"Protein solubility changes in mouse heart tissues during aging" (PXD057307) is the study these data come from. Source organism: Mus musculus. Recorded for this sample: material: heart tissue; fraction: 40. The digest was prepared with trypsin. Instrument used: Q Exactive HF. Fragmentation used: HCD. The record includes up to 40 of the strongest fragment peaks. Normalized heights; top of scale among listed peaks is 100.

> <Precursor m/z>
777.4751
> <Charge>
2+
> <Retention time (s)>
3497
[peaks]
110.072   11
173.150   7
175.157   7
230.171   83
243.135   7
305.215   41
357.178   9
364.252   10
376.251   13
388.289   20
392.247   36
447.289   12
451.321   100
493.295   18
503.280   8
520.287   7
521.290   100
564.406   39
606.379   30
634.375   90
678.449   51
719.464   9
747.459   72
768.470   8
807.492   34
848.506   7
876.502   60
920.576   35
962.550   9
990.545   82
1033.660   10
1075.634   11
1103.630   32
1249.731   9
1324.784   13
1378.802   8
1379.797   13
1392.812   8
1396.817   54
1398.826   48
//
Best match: [TMTpro]-SEILENIK[TMTpro] [very strong]
Elemental formula: C57[13C]14H122N12[15N]4O21; Mass error: +2.2 ppm; Intensity explained: 74%; Backbone bonds with an ion: 7 of 7; Protein's organism: Mus musculus
Fragment annotation:
243.135  EI internal
305.215  whole tag
357.178  LEN internal
364.252  a(1)+
392.247  b(1)+
451.321  y(1)+
493.295  a(2)+
503.280  b(2)-H2O+
521.290  b(2)+
564.406  y(2)+
606.379  a(3)+
634.375  b(3)+
678.449  y(3)+
719.464  a(4)+
747.459  b(4)+
768.470  precursor-H2O++
807.492  y(4)+
848.506  a(5)+
876.502  b(5)+
920.576  y(5)+
962.550  a(6)+
990.545  b(6)+
1033.660  y(6)+
1075.634  a(7)+
1103.630  b(7)+